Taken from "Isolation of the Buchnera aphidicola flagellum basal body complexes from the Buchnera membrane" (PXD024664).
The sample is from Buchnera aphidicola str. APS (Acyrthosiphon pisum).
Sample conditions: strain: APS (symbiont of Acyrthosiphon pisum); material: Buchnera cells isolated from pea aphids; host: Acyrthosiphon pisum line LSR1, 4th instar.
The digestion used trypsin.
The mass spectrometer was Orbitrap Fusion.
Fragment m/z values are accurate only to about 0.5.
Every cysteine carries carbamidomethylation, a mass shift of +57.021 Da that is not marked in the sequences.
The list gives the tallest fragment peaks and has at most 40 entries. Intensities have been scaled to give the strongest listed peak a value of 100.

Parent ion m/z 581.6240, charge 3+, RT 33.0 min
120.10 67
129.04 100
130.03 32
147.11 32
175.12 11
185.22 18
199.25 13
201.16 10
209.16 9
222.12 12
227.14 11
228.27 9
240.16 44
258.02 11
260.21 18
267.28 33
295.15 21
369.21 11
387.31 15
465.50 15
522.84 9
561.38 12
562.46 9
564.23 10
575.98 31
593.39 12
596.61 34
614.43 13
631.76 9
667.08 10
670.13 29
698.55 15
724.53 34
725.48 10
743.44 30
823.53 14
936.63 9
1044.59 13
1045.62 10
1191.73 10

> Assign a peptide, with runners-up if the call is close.
  EKFFFDCAHTSLLK: 99%

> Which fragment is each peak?
imm(F) = 120.10 | y1-H2O = 129.04 | y1 = 147.11 | b2-H2O = 240.16 | b2 = 258.02 | y2 = 260.21 | b3-H2O = 387.31 | y8++ = 465.50 | y9++ = 522.84 | y5 = 561.38 | precursor-H2O+++ = 575.98 | y10++ = 596.61 | y11++ = 670.13 | y6 = 698.55 | y12++ = 743.44 | y9 = 1044.59 | y9 13C = 1045.62 | y10 = 1191.73

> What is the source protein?
2,3-bisphosphoglycerate-dependent phosphoglycerate mutase (gpmA, P57390), residues 48 to 61.

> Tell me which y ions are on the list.
y1, y2, y5, y6, y8, y9, y10, y11 and y12.

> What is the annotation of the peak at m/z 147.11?
The peak at m/z 147.11 is the ion y1, which here means the last residue (K), charge 1+.

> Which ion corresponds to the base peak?
The peak at m/z 129.04 is the ion y1-H2O, which here means the last residue (K), charge 1+ after loss of water.